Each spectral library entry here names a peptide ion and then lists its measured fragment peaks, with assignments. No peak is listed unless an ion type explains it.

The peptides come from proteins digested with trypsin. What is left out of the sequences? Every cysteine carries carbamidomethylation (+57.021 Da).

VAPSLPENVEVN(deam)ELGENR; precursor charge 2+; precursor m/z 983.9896
167.082 157 <int. PS-H2O> | 169.097 35 <int. AP> | 175.119 105 <y1> | 185.092 142 <int. PS> | 227.102 50 <int. PE> | 280.166 252 <int. PSL-H2O> | 289.162 38 <y2> | 298.175 55 <int. PSL> | 337.187 53 <b4-H2O> | 341.145 55 <int. PEN>
355.198 35 <b4> | 440.214 35 <int. PENV> | 450.271 148 <b5-H2O> | 588.309 58 <y5> | 717.352 357 <y6> | 750.350 343 <y13 2+> | 806.891 68 <y14 2+> | 832.378 302 <y7> | 898.930 246 <y16 2+> | 931.443 164 <y8>
934.453 48 <y17 2+> | 1060.489 240 <y9> | 1273.594 110 <y11> | 1482.672 41 <y13-NH3> | 1499.695 1000 <y13>
Conf.: near certain, 99%